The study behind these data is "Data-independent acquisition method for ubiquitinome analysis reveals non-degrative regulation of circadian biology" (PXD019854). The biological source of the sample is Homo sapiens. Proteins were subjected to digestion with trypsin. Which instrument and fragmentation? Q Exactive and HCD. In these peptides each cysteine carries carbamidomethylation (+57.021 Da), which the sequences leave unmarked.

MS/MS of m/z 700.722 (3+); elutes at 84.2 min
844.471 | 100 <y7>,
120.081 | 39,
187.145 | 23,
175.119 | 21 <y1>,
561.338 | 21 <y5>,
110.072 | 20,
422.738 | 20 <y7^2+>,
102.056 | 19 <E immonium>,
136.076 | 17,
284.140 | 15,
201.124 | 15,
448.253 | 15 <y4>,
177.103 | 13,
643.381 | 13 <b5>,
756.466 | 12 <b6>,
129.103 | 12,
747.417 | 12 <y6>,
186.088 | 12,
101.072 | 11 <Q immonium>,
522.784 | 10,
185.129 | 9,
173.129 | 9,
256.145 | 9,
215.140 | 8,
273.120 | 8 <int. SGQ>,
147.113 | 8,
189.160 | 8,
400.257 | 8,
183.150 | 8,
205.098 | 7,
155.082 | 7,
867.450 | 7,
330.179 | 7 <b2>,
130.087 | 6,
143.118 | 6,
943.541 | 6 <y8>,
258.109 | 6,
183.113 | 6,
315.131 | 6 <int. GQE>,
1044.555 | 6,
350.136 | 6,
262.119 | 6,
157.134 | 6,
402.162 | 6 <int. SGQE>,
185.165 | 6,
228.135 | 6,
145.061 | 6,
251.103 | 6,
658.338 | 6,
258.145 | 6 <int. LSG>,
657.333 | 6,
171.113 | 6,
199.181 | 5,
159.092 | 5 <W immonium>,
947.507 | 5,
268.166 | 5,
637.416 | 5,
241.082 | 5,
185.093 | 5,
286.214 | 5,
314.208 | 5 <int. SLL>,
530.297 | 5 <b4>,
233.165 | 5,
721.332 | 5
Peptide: SK(+114.04)SLLLSGQEVPWLSSVR
Confidence: 0.99
Close rivals: none in contention
Calculated monoisotopic mass: 2099.1375 Da; From protein: Mitogen-activated protein kinase kinase kinase 8 (MAP3K8, P41279); Taxon: Homo sapiens; Precursor neutral mass: 2099.144 Da